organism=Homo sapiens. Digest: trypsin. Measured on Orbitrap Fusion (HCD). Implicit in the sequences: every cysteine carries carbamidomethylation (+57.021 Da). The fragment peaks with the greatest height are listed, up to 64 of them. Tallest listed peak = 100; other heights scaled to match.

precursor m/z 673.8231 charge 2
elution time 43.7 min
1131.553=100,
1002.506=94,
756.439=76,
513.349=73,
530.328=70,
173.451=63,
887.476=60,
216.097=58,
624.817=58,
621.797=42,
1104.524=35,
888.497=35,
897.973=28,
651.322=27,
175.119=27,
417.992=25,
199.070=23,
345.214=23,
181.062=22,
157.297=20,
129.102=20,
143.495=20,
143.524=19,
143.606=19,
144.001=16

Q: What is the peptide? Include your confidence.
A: SQEDMNEPLKR - firm

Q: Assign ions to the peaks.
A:
mz,ion
175.12,y1
513.35,y4
756.44,y6
887.48,y7
1002.51,y8
1131.55,y9
216.10,b2
621.80,y10-NH3 2+
199.07,b2-NH3